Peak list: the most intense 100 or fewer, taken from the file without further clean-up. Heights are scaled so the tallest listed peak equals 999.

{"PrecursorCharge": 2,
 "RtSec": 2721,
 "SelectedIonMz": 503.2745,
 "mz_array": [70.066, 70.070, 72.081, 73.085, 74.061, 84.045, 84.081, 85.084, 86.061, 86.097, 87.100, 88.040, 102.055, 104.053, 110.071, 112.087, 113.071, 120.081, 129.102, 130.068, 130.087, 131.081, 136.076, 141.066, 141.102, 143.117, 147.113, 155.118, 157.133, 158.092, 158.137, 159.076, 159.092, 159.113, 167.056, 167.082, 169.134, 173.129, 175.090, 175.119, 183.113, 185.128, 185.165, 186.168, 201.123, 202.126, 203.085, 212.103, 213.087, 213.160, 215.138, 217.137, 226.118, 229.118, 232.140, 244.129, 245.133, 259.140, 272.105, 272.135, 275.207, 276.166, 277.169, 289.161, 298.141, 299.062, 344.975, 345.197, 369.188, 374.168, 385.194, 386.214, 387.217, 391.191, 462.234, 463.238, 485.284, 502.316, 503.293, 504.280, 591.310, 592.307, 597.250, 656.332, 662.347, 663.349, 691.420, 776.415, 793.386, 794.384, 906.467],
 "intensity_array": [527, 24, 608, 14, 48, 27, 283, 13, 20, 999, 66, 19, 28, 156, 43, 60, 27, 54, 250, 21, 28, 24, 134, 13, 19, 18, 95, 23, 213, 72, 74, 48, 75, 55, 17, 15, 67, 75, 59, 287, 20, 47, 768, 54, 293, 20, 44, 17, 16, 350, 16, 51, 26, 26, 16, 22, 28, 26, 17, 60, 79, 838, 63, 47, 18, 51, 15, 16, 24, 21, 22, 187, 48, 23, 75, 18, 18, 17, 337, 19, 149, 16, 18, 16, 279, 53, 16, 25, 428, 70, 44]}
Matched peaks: 175.12 -> y1 +R | 276.17 -> y2 +T | 391.19 -> y3 +D | 591.31 -> y5 +SL | 662.35 -> y6 +A | 793.39 -> y7 +M | 906.47 -> y8 +L | 213.16 -> b2 +VL | 158.09 -> y1-17 | 259.14 -> y2-17 | 374.17 -> y3-17 | 244.13 -> y4-17^2 | 185.17 -> a2 | 131.08 -> internal AS-28 | 141.07 -> internal AS-18 | 159.08 -> internal AS | 173.13 -> internal SL-28 | 175.09 -> internal MA-28 | 183.11 -> internal SL-18 | 201.12 -> internal SL | 203.09 -> internal MA | 217.14 -> internal LM-28 | 229.12 -> internal LD | 245.13 -> internal LM | 72.08 -> immonium V | 74.06 -> immonium T | 86.10 -> immonium L/I | 88.04 -> immonium D | 104.05 -> immonium M | 112.09 -> immonium R-17 | 73.09 -> immonium V M+1 | 87.10 -> immonium L/I M+1 | 186.17 -> a2 M+1 | 202.13 -> internal SL M+1 | 277.17 -> y2 M+1 | 663.35 -> y6 M+1 | 794.38 -> y7 M+1
Call: VLMASLDTR
Reliability: 0.99
Not ruled out: none
Error: +2.0 ppm
Matched intensity: 64%
Bonds covered: 7 of 8
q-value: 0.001
Order not fixed by the main ion series: S5-L6

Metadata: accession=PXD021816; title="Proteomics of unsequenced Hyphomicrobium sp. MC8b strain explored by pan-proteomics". Sample: Hyphomicrobium sp. MC8b. Differential label-free shotgun proteomics of the unsequenced dichloromethane-degrading bacterium Hyphomicrobium sp. MC8b grown with dichloromethane or methanol as sole carbon source (five biological replicates each in the study), searched against a pan-proteome database of 13 Hyphomicrobium genomes. The aim was to identify proteins needed for dichloromethane degradation, notably the DcmA dehalogenase. Protein digestion was performed with trypsin. The instrument in this experiment was Q Exactive HF.